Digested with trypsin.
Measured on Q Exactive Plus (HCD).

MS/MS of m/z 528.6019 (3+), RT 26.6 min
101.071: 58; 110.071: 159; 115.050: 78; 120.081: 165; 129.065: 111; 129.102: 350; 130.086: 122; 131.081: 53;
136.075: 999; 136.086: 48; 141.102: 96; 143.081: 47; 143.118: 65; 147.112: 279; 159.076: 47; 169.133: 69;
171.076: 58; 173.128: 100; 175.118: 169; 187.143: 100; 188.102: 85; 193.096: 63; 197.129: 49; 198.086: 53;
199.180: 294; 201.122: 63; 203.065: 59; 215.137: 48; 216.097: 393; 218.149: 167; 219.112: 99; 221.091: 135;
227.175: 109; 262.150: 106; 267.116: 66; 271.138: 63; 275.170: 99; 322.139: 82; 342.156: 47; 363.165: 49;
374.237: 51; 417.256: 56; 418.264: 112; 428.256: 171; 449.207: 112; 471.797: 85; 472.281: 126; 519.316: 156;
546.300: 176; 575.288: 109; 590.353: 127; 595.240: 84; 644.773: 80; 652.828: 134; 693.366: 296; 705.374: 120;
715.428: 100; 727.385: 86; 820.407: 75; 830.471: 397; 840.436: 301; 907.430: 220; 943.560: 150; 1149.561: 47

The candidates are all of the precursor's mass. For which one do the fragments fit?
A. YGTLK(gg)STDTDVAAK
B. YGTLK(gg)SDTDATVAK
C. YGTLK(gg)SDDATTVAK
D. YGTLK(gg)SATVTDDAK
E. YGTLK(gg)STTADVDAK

The peptide is YGTLK(gg)SDDATTVAK (C).

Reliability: high
Annotation:
129.102 y1-H2O
130.086 y1-NH3
136.075 Y immonium
147.112 y1
193.096 a2
201.122 y2-NH3
218.149 y2
221.091 b2
322.139 b3
418.264 y4
519.316 y5
575.288 y10 2+
590.353 y6
705.374 y7
820.407 y8
907.430 y9
1149.561 y10